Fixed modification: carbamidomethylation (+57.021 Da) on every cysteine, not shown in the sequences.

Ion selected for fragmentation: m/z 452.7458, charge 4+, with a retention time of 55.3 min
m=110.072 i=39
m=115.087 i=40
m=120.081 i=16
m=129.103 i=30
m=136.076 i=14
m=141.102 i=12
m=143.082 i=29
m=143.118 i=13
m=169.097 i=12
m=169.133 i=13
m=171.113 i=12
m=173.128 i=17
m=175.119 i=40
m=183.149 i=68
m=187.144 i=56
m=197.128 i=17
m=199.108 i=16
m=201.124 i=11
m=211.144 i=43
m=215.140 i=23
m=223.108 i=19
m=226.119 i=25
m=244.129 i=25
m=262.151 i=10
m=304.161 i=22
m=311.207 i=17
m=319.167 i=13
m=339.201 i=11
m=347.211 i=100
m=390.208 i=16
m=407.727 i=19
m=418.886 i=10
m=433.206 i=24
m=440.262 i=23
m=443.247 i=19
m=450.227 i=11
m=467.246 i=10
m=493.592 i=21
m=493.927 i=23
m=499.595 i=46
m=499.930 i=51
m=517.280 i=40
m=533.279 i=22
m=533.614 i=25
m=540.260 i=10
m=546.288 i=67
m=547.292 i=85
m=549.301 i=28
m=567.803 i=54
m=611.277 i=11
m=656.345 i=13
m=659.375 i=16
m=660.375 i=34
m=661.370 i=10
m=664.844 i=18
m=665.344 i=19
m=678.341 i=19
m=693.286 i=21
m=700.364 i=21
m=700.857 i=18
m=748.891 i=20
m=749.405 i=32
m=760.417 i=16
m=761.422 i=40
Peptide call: PLTPAGHTGGPEPRPPAR, 99%
Mods: none
Calculated monoisotopic mass: 1806.9489 Da
Bonds covered: 9 of 17
Source protein: BSD domain-containing protein 1 (BSDC1, Q9NW68)
Precursor neutral mass: 1806.954 Da
Residues whose order the peaks leave open: P1-L2, G6-H7, G9-E12, P13-R14, P15-A17
Annotation:
imm. H 110.072
y1+ 175.119
a2+ 183.149
b2+ 211.144
int PAG 226.119
y6++ 347.211
y4+ 440.262
y14+++ 467.246
y15+++ 499.595
y15+++ iso1 499.930
y10++ 517.280
y16+++ 533.279
y16+++ iso1 533.614
y11++ 567.803
y13++ 664.844
y13++ iso1 665.344
y14++ 700.364
y15++ 748.891

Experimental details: Sample organism: Homo sapiens. Digestion protease: trypsin. The spectra were recorded with HCD fragmentation.